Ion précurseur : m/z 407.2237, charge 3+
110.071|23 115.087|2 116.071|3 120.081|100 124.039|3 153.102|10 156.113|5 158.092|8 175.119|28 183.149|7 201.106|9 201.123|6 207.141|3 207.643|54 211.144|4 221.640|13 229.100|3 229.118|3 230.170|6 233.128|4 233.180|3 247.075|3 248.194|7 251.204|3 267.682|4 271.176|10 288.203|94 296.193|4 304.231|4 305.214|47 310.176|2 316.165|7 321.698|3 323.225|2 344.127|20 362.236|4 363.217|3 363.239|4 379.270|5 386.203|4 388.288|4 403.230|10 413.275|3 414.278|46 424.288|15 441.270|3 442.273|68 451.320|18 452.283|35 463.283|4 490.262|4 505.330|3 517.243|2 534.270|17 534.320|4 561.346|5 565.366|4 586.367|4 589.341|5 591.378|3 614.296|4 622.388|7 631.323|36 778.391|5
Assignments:
| m/z | ion |
|---|---|
| 175.119 | y1 +R |
| 288.203 | y2 +L |
| 403.230 | y3 +D |
| 534.270 | y4 +M |
| 631.323 | y5 +P |
| 316.165 | y5 2+ |
| 778.391 | y6 +F |
| 442.273 | b1 +[TMTpro]-H |
| 221.640 | b1 2+ |
| 589.341 | b2 +F |
| 158.092 | y1-NH3 |
| 271.176 | y2-NH3 |
| 386.203 | y3-NH3 |
| 517.243 | y4-NH3 |
| 614.296 | y5-NH3 |
| 414.278 | a1 |
| 561.346 | a2 |
| 201.106 | internal-PM-CO |
| 201.123 | internal-DL-CO |
| 229.100 | internal-PM |
| 229.118 | internal-DL |
| 247.075 | internal-MD |
| 344.127 | internal-PMD |
| 110.071 | imm H |
| 120.081 | imm F |
| 305.214 | cleaved tag |
Candidate: [TMTpro]-HFPMDLR
Probability correct: 99%
Not ruled out: none
PTMs: a TMTpro tag on the N-terminus
Theoretical neutral mass: 1218.6504 Da
Mass error: -0.9 ppm
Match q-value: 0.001
Protein match: Asialoglycoprotein receptor 2 (Asgr2, P24721)
Position in protein: 147-153

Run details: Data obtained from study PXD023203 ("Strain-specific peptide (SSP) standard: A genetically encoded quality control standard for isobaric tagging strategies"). Sample origin: Mus musculus. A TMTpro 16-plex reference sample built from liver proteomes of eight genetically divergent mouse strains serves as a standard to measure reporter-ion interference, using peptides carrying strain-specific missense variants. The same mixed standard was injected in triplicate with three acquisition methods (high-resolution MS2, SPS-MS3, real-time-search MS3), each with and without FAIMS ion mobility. The sample: material: liver; mixed channels: liver from 8 mouse strains (129S1/SvImJ, A/J, C57BL/6J, CAST/EiJ, NOD/ShiLtJ, NZO/HlLtJ, PWK/PhJ, WSB/EiJ). Digest: trypsin. MS instrument: Orbitrap Eclipse | fragmentation: HCD.